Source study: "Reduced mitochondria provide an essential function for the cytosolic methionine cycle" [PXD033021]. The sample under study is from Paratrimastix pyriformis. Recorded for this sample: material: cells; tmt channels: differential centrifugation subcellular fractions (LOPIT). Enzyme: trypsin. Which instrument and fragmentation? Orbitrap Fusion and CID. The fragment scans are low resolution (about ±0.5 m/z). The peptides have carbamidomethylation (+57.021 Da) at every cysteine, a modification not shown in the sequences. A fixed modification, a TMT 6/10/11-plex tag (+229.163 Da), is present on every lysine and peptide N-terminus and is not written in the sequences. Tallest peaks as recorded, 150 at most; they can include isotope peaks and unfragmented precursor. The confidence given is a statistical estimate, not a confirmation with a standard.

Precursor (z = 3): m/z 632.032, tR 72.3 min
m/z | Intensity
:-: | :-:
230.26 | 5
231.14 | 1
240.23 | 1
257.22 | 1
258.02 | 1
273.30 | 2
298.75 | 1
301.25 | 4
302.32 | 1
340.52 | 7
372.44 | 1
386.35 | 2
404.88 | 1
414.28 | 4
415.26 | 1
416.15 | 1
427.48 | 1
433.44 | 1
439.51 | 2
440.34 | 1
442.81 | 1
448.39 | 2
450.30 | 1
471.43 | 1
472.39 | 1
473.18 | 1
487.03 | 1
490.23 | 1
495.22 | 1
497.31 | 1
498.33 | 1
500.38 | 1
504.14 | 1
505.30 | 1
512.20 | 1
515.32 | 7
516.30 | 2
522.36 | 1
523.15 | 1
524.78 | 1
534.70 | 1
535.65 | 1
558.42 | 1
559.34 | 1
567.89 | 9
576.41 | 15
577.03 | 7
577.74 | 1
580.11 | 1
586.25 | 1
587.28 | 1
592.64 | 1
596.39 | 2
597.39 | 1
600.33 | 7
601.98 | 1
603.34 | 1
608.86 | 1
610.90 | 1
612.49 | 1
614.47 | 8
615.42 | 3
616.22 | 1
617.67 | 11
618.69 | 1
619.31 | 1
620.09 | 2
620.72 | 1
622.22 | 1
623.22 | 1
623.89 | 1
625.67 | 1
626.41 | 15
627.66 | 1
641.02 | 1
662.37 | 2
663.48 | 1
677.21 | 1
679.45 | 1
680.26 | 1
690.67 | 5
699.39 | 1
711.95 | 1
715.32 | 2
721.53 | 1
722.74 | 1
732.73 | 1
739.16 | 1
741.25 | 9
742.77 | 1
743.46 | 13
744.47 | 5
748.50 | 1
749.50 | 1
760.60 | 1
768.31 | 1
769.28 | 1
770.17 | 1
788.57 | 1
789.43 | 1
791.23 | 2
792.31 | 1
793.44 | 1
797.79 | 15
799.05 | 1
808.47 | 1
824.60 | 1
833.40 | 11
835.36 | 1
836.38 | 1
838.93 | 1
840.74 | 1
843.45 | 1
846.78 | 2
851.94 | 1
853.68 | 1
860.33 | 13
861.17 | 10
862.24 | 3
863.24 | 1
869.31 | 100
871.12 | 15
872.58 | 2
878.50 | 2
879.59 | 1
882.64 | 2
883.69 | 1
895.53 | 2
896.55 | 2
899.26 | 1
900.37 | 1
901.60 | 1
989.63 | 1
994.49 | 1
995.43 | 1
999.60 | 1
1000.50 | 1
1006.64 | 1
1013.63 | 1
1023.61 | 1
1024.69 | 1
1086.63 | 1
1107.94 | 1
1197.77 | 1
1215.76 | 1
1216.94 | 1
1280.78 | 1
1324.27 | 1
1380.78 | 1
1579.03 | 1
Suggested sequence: ALTVEQQSEFKR
Estimated confidence: confident, 99%
Elemental formula: C78[13C]8H142N20[15N]2O25
Explained intensity: 31%
Order not fixed by the main ion series: S8-E9, F10-K11
What each peak is:
| m/z | ion |
|---|---|
| 340.52 | y3^2 |
| 448.39 | y5^2 |
| 576.41 | y7^2 |
| 690.67 | y9^2 |
| 741.25 | y10^2 |
| 797.79 | y11^2 |
| 301.25 | b1 |
| 414.28 | b2 |
| 614.47 | b4 |
| 743.46 | b5 |
| 860.33 | b11^2 |
| 662.37 | y3-17 |
| 878.50 | y5-17 |
| 596.39 | b4-18 |
| 626.41 | parent-18^3 |
| 415.26 | b2 iso1 |
| 597.39 | b4-18 iso1 |
| 615.42 | b4 iso1 |
| 663.48 | y3-17 iso1 |
| 744.47 | b5 iso1 |
| 879.59 | y5-17 iso1 |